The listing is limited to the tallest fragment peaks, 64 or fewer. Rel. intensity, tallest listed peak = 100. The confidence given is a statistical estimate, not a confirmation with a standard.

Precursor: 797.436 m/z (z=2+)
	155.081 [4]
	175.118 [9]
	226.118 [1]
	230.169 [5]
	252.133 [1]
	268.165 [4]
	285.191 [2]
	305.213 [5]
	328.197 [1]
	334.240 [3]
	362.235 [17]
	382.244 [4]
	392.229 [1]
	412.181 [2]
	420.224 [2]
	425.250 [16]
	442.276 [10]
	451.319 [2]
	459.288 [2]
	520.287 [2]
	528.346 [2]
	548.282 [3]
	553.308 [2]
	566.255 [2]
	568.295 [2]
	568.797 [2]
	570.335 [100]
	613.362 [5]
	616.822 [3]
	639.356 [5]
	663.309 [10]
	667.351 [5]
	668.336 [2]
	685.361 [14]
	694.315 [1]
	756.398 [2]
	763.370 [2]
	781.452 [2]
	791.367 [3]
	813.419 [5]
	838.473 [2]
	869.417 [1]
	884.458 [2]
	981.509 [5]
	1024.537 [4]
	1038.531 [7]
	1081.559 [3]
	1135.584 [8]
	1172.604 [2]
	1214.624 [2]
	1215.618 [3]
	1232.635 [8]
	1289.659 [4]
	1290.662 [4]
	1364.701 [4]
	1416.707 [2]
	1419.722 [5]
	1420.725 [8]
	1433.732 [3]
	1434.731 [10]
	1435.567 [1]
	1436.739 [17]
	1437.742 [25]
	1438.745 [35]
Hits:
- (tmtpro)-GPPGPAGAN(deam)GAPGLR	almost certain
Mods: a TMTpro tag on the N-terminus and deamidation on N9
Matched intensity: 60%
Backbone bonds with an ion: 12 of 14
Measured neutral mass: 1592.857 Da
Labelled peaks:
	155.081 [4] [internal-PG]
	175.118 [9] [y1]
	226.118 [1] [internal-GPA]
	230.169 [5] [?]
	252.133 [1] [internal-PPG]
	268.165 [4] [internal-PGL]
	285.191 [2] [?]
	305.213 [5] [intact tag]
	328.197 [1] [y3-NH3]
	334.240 [3] [a1]
	362.235 [17] [b1]
	382.244 [4] [?]
	392.229 [1] [?]
	412.181 [2] [internal-PAGAN(deam)]
	420.224 [2] [internal-PPGPA]
	425.250 [16] [y4-NH3]
	442.276 [10] [y4]
	451.319 [2] [?]
	459.288 [2] [b2]
	520.287 [2] [?]
	528.346 [2] [a3]
	548.282 [3] [?]
	553.308 [2] [y6-NH3]
	566.255 [2] [?]
	568.295 [2] [y13²⁺]
	568.797 [2] [y13²⁺ M+1]
	570.335 [100] [y6]
	613.362 [5] [b4]
	616.822 [3] [y14²⁺]
	639.356 [5] [?]
	663.309 [10] [?]
	667.351 [5] [?]
	668.336 [2] [y7-NH3]
	685.361 [14] [y7]
	694.315 [1] [?]
	756.398 [2] [y8]
	763.370 [2] [?]
	781.452 [2] [b6]
	791.367 [3] [?]
	813.419 [5] [y9]
	838.473 [2] [b7]
	869.417 [1] [?]
	884.458 [2] [y10]
	981.509 [5] [y11]
	1024.537 [4] [b9]
	1038.531 [7] [y12]
	1081.559 [3] [b10]
	1135.584 [8] [y13]
	1172.604 [2] [?]
	1214.624 [2] [?]
	1215.618 [3] [y14-NH3]
	1232.635 [8] [y14]
	1289.659 [4] [?]
	1290.662 [4] [?]
	1364.701 [4] [?]
	1416.707 [2] [?]
	1419.722 [5] [?]
	1420.725 [8] [?]
	1433.732 [3] [?]
	1434.731 [10] [?]
	1435.567 [1] [?]
	1436.739 [17] [?]
	1437.742 [25] [?]
	1438.745 [35] [?]

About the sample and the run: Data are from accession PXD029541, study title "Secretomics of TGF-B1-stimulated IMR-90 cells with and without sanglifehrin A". Taxon: Homo sapiens. Recorded for this sample: strain: IMR-90; material: lung fibroblast culture supernatant (secretome); method: TMT multiplexed, Orbitrap Fusion Lumos; extract: tryptic peptides. Digestion was done with trypsin.